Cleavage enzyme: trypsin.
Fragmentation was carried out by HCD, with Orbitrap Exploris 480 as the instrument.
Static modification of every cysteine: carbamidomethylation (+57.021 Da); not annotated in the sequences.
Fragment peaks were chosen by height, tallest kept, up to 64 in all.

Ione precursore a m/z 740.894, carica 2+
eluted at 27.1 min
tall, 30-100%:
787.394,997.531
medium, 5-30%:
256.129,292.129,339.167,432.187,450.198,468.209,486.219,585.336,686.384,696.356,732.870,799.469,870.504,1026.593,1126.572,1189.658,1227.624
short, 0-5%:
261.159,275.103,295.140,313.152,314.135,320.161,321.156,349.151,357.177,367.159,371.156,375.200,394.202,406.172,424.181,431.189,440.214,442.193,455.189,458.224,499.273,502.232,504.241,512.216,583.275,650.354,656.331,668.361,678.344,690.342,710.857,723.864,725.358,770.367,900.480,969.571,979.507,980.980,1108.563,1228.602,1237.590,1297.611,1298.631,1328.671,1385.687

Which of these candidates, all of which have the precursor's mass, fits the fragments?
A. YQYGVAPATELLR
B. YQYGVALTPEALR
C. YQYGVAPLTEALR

B, sequence YQYGVALTPEALR. Count of matched b and y ions: 8 for A, 10 for B and 8 for C.

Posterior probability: 99%
Fragment assignments: y5+ (585.34), y6+ (686.38), y7+ (799.47), y8+ (870.50), y9+ (969.57), y10+ (1026.59), y11+ (1189.66), b2+ (292.13), b3+ (455.19), b4+ (512.22), y12-H2O++ (650.35), b2-NH3+ (275.10), YGV internal (320.16), QYG internal (349.15)